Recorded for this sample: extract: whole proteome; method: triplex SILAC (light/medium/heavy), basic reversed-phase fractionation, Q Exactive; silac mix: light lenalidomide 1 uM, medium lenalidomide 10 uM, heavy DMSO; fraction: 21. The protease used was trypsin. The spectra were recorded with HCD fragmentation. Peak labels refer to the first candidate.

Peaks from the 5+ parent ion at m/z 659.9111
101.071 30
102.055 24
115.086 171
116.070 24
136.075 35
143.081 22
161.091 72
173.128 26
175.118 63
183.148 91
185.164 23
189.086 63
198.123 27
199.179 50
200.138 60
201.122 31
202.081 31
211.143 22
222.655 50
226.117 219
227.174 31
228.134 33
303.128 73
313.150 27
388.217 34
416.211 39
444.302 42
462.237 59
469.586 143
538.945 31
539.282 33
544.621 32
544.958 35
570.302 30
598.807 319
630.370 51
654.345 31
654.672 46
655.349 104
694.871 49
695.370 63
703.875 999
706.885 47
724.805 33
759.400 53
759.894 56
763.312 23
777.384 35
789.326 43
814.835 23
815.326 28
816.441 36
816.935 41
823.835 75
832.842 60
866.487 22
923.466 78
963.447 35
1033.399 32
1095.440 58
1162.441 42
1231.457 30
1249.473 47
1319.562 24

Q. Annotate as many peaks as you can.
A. imm Q = 101.071 | imm E = 102.055 | imm Y = 136.075 | a2 = 161.091 | internal LS-CO = 173.128 | y1 = 175.118 | internal PI-CO = 183.148 | b2 = 189.086 | internal PQ-CO = 198.123 | internal NL-CO = 200.138 | internal LS = 201.122 | internal SN = 202.081 | internal PI = 211.143 | y3++ = 222.655 | internal PQ = 226.117 | internal NL = 228.134 | b3 = 303.128 | internal SPQ = 313.150 | a4 = 388.217 | b4 = 416.211 | y3 = 444.302 | y13+++ = 469.586 | y15+++ = 544.621 | y15+++ 13C = 544.958 | y10++ = 570.302 | y11++ = 598.807 | y5 = 630.370 | y12++ = 655.349 | y13-H2O++ = 694.871 | y13-H2O++ 13C = 695.370 | y13++ = 703.875 | b12++ = 724.805 | b13++ = 789.326 | b14-H2O++ = 823.835 | b14++ = 832.842 | b11 = 1319.562

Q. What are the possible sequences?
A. TSNLSENC[Carbamidomethyl]HLYEESPQPIGSLGHDADLRR
ID confidence: high

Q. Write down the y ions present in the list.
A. y1, y3, y5, y10, y11, y12, y13 and y15.

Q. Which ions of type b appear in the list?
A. b2, b3, b4, b11, b12, b13 and b14.